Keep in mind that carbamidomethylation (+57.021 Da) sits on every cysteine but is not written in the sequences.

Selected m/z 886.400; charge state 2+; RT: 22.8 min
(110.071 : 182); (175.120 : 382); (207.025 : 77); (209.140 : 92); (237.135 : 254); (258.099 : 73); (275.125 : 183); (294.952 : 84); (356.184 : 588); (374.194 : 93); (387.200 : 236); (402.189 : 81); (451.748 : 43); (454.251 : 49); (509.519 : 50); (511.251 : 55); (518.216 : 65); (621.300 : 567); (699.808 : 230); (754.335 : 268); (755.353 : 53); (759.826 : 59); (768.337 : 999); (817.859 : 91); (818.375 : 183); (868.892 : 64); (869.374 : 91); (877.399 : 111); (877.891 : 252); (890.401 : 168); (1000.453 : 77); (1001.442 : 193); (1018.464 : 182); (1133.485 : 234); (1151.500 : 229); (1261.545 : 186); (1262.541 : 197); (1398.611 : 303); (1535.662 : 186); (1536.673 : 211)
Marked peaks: 110.071 (Imm-H) | 175.120 (y1) | 209.140 (a2) | 237.135 (b2) | 275.125 (HH internal) | 356.184 (b3-18) | 374.194 (b3) | 387.200 (y3) | 511.251 (b4) | 621.300 (y5) | 699.808 (y12^2+) | 754.335 (b6) | 759.826 (y13-17^2+) | 768.337 (y13^2+) | 877.399 (precursor-18^2+) | 877.891 (precursor-17^2+) | 890.401 (y8) | 1000.453 (y9-18) | 1001.442 (y9-17) | 1018.464 (y9) | 1133.485 (y10) | 1151.500 (b10) | 1261.545 (y11) | 1262.541 (y11 13C) | 1398.611 (y12) | 1535.662 (y13) | 1536.673 (y13 13C)
Interpretation: HVHHQDQGPDSFPDR
Certainty: 0.99
Calculated monoisotopic mass: 1770.7822 Da
Share of listed intensity explained: 87%
Bonds covered: 9 of 14
From protein: Cyclic nucleotide-gated channel alpha-3 (CNGA3, Q16281)
Observed mass: 1770.785 Da
Order not fixed by the main ion series: H1-V2, G8-D10, S11-F12, P13-D14

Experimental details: The sample was obtained from Homo sapiens. Cleavage enzyme: trypsin. Fragmentation | HCD.